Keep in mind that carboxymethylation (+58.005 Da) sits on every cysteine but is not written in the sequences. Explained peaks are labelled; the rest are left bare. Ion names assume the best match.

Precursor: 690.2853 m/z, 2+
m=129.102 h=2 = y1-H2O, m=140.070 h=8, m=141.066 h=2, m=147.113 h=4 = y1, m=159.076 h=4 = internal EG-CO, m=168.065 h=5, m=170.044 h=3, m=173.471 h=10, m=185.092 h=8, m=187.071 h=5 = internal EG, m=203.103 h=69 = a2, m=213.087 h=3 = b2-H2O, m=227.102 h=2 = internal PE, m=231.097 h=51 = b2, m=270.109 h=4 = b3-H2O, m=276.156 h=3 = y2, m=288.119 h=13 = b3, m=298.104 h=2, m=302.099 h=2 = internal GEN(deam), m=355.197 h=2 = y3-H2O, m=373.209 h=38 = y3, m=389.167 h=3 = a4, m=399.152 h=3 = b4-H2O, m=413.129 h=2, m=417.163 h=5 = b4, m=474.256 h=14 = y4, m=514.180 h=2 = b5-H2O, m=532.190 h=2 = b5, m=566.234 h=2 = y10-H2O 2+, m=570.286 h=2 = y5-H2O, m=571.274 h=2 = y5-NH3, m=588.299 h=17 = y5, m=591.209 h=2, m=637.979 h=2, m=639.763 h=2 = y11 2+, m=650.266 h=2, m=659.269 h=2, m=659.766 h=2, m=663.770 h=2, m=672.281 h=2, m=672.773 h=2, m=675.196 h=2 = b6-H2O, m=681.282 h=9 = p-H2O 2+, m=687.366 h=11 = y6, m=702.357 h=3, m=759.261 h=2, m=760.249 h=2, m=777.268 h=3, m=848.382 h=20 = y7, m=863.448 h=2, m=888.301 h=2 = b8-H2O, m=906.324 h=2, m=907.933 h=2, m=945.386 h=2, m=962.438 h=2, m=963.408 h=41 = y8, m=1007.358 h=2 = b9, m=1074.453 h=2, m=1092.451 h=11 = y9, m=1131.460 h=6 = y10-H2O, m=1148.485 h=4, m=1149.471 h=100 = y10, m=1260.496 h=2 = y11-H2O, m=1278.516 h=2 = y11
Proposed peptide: TEGEN(deam)CVNTPEK - confident, 99%
Modified residues: deamidation on N5 | Chemical formula: C54H86N14O26S | Calculated mass: 1378.5558 Da | Intensity explained: 85% | Backbone bonds with an ion: 11 of 11 | Observed mass: 1378.556 Da

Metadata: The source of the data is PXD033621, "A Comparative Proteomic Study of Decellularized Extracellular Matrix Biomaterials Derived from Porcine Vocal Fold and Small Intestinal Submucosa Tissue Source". The origin of the sample is Sus scrofa. enzyme=trypsin. The mass spectrometer was Orbitrap Fusion.